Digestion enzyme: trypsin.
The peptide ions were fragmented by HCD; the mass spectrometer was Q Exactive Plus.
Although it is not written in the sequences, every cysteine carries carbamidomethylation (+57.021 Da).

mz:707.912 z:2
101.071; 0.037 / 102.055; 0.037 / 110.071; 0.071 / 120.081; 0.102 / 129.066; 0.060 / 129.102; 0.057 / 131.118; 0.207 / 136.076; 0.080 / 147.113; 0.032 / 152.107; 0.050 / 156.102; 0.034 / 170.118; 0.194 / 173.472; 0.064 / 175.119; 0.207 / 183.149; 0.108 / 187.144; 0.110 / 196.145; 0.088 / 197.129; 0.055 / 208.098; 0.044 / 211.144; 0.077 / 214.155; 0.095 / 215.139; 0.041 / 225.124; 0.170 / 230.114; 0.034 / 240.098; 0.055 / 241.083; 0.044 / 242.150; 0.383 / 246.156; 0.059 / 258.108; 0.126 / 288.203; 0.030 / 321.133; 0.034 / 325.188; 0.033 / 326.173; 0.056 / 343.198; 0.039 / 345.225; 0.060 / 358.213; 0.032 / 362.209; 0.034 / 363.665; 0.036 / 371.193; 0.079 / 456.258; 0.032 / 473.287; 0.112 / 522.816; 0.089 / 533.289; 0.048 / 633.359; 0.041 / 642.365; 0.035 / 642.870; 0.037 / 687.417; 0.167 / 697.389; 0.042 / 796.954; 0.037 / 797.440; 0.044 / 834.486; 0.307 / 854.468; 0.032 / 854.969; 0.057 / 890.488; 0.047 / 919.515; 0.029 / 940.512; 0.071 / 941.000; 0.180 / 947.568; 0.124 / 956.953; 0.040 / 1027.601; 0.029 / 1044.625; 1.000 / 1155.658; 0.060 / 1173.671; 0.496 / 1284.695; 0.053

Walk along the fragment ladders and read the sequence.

Neutral mass 1413.809 Da (precursor m/z 707.912, 2+).

Take water plus a proton (19.018) as the start and read the y series from the C-terminus:
y1 175.119: +156.101 = R
y2 246.156: +71.037 = A
y3 345.225: +99.069 = V
y4 473.287: +128.062 = Q
y? 687.417: +214.130 = a gap (could be L/I + T, in either order)
y? 834.486: +147.069 = F
y? 947.568: +113.082 = L/I
y? 1044.625: +97.057 = P
y? 1173.671: +129.046 = E
How far from the last y ion to MH+? 241.15 = a gap (could be L/I + Q, in either order)

b series (read from the N-terminus; start 1.007, a proton):
b2 242.150: +241.143 = a gap (could be L/I + Q, in either order)
b3 371.193: +129.043 = E

Sequence with mass gaps: <241.143>EPLF<214.130>QVAR. Each L may be isoleucine.

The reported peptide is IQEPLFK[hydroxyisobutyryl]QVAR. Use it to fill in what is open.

- IQ: calculated 241.143, observed 241.143
- K[hydroxyisobutyryl]: calculated 214.132, observed 214.130
Total: 1413.798 Da calculated, 1413.809 Da from the precursor.

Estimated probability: 90%
Annotation: 175.119 = y1+, 246.156 = y2+, 345.225 = y3+, 473.287 = y4+, 687.417 = y5+, 834.486 = y6+, 947.568 = y7+, 1044.625 = y8+, 522.816 = y8++, 1173.671 = y9+, 242.150 = b2+, 371.193 = b3+, 456.258 = y4-NH3+, 1027.601 = y8-NH3+, 1155.658 = y9-H2O+, 1284.695 = y10-NH3+, 642.365 = y10-H2O++, 225.124 = b2-NH3+, 214.155 = a2+, 343.198 = a3+, 183.149 = internal PL-CO, 211.144 = internal PL, 230.114 = internal QE-CO, 240.098 = internal QE-H2O, 258.108 = internal QE, 358.213 = internal PLF, 362.209 = internal FK[hydroxyisobutyryl], 101.071 = immonium Q, 102.055 = immonium E, 120.081 = immonium F, 642.870 = y10-H2O++ iso1